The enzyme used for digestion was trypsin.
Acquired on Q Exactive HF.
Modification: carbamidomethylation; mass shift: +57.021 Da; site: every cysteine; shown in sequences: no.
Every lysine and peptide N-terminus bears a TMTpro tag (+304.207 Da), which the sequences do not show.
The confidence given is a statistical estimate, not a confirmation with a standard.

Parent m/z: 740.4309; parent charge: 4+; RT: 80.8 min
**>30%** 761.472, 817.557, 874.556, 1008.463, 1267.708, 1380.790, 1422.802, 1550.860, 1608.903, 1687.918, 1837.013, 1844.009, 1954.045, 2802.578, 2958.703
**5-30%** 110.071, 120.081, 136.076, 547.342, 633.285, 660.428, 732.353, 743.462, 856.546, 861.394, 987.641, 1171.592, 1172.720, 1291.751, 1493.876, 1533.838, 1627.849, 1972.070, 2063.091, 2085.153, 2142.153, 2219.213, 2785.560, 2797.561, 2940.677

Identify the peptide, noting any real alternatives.
EILTLLQGVHQGTGFQDIPKR
Match probability: 99%

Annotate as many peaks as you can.
110.071 imm(H)
120.081 imm(F)
547.342 b2
660.428 b3
743.462 b4-H2O
761.472 b4
817.557 y4
856.546 b5-H2O
874.556 b5
987.641 b6
1172.720 b8
1422.802 y10
1533.838 y11-NH3
1550.860 y11
1687.918 y12
1844.009 y14
1954.045 y15-H2O
1972.070 y15
2085.153 y16
2142.153 b17
2958.703 p

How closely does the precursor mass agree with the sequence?
m/z calculated: 740.4310. Resulting error: -0.1 ppm.

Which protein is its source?
Translin (Tsn, E9PT79), residues 112 to 132 (shared; other genes: 1).

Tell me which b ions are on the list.
b2, b3, b4, b5, b6, b8 and b17.